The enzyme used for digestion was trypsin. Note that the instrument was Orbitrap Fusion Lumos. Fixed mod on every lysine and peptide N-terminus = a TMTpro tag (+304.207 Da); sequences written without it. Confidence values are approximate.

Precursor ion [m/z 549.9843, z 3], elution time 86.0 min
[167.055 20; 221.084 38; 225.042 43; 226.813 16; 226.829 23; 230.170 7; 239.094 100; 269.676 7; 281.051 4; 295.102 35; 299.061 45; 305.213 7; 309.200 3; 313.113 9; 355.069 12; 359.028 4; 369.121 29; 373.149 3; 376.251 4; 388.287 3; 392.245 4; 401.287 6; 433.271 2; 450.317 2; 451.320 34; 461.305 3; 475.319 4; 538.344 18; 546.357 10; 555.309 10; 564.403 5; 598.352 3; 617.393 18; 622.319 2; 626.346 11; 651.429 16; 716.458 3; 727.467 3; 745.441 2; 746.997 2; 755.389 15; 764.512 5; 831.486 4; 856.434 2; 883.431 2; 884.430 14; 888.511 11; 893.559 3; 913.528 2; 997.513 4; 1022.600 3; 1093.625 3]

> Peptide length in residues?
It has 11 residues.

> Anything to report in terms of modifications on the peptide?
No, none to report.

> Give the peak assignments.
y(4)²⁺	269.676
whole tag	305.213
b(1)	392.245
y(3)	401.287
y(4)	538.344
b(2)	555.309
a(3)	598.352
b(3)	626.346
y(5)	651.429
b(4)	755.389
y(6)	764.512
a(5)	856.434
b(5)	884.430
y(7)	893.559
b(6)	997.513
y(8)	1022.600
y(9)	1093.625

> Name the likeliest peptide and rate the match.
#1 SYAEEILHLIR: 99%

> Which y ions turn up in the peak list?
y3, y4, y5, y6, y7, y8 and y9.

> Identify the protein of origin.
Uncharacterized protein (Bd3477, Q6MHR3), residues 2 to 12.

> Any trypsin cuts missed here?
None present.

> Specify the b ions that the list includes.
b1, b2, b3, b4, b5 and b6.